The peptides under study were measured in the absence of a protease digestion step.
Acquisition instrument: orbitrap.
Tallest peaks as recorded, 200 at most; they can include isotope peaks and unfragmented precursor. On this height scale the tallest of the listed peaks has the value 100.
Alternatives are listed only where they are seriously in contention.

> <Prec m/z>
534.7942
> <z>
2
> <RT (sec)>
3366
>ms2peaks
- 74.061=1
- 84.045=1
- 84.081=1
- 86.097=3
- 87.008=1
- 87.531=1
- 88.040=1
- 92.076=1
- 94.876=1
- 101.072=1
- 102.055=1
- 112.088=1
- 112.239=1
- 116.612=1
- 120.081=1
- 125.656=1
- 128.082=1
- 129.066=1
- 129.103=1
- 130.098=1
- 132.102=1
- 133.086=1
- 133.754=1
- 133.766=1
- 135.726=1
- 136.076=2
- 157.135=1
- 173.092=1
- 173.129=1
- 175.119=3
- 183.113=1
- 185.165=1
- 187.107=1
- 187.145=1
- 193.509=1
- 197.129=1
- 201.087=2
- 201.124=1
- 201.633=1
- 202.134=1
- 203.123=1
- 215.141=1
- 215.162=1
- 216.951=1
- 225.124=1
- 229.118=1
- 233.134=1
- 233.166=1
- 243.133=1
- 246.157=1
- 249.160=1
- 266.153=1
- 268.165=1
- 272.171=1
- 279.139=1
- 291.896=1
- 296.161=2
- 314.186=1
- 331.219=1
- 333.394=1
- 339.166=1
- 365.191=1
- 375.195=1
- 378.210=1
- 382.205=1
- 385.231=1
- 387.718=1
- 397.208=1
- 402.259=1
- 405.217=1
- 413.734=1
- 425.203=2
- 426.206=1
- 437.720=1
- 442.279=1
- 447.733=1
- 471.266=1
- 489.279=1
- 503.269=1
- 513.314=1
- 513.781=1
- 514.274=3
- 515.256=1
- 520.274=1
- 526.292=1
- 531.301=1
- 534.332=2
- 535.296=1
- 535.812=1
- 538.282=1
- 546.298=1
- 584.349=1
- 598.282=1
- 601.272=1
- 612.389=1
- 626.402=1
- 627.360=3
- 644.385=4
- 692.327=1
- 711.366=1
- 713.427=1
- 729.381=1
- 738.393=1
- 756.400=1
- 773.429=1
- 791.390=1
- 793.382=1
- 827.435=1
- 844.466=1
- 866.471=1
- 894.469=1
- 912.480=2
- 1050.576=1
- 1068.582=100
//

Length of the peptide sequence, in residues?
The peptide has 9 residues.

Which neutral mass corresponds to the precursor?
Using (m/z − 1.00728) × 2, the mass is 1067.574 Da.

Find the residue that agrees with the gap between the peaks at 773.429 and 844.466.
Subtraction gives 71.037, which matches the residue mass of alanine (A) (71.037).

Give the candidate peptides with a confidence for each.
{"(-17.03)-QLAEIEARR": "99%"}

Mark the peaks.
84.05 → a(1)
86.10 → imm(L/I)
101.07 → imm(Q)
102.06 → imm(E)
112.09 → imm(R-NH3)
175.12 → y(1)
197.13 → a(2)
225.12 → b(2)
266.15 → y(4)^2+
268.17 → a(3)
296.16 → b(3)
314.19 → y(5)-NH3^2+
331.22 → y(2)
378.21 → y(6)-H2O^2+
385.23 → y(3)-NH3
397.21 → a(4)
402.26 → y(3)
413.73 → y(7)-H2O^2+
425.20 → b(4)
426.21 → b(4) isotope
514.27 → y(4)-NH3
520.27 → b(5)-H2O
531.30 → y(4)
627.36 → y(5)-NH3
644.39 → y(5)
756.40 → y(6)-NH3
773.43 → y(6)
827.44 → y(7)-NH3
844.47 → y(7)
866.47 → a(8)
894.47 → b(8)
1068.58 → precursor

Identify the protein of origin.
BOS complex subunit NOMO1 (NOMO1, Q15155), residues 710 to 718; the same sequence is also encoded elsewhere (other genes: 2).

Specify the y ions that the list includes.
y1, y2, y3, y4, y5, y6 and y7.

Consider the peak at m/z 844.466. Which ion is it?
That's y(7) at m/z 844.466, in other words the last 7 residues (AEIEARR), charge 1+.